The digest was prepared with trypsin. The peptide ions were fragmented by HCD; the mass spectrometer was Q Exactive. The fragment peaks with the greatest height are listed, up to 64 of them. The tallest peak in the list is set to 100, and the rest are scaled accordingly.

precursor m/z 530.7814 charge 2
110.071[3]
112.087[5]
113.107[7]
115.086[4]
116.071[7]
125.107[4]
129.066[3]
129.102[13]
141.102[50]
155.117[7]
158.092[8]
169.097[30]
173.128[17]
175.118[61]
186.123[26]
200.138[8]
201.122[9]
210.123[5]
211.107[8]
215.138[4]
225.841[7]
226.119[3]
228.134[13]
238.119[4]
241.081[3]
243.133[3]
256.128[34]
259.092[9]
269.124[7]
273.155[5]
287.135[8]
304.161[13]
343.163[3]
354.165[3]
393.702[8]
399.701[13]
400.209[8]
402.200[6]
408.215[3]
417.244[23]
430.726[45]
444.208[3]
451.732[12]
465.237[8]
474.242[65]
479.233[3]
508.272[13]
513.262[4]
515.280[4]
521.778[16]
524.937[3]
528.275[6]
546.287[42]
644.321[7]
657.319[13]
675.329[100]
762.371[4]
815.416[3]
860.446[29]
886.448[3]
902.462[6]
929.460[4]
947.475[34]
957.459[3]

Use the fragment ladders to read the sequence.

Precursor record: m/z 530.7814 | charge 2+ | neutral mass 1059.548 Da.

Stepping through the y ions from the C-terminus, beginning from water plus a proton (19.018):
y1 175.118: +156.100 = R
y2 304.161: +129.043 = E
y3 417.244: +113.083 = L/I
y4 546.287: +129.043 = E
y5 675.329: +129.042 = E
y6 860.446: +185.117 = K(+57.02)
y7 947.475: +87.029 = S
From: last y ion; to: whole peptide (MH+); difference: 113.08 = L/I

The b series is read from the N-terminus and starts from a proton (1.007):
b2 201.122: +200.115 = a gap consistent with L/I + S, or T + V
b4 515.280: +314.158 = a gap consistent with K + W
b5 644.321: +129.041 = E
b7 886.448: +242.127 = a gap consistent with E + L/I, or K + N
Difference between MH+ less water and the last b ion: 156.10 = R

The spectrum matches LSK(+57.02)EEIER, whose calculated mass is 1059.556 Da. These steps cannot tell L from I.

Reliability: 0.90
Assignments: [(112.087, "immonium R-NH3"), (158.092, "y_1-NH3"), (173.128, "a_2"), (175.118, "y_1"), (201.122, "b_2"), (215.138, "EI-CO internal"), (241.081, "EE-H2O internal"), (243.133, "EI internal"), (259.092, "EE internal"), (273.155, "SK(+57.02) internal"), (287.135, "y_2-NH3"), (304.161, "y_2"), (402.200, "SK(+57.02)E internal"), (417.244, "y_3"), (430.726, "y_6^2"), (444.208, "K(+57.02)EE internal"), (465.237, "y_7-H2O^2"), (474.242, "y_7^2"), (515.280, "b_4"), (521.778, "precursor-H2O^2"), (528.275, "y_4-H2O"), (546.287, "y_4"), (644.321, "b_5"), (657.319, "y_5-H2O"), (675.329, "y_5"), (860.446, "y_6"), (886.448, "b_7"), (929.460, "y_7-H2O"), (947.475, "y_7")]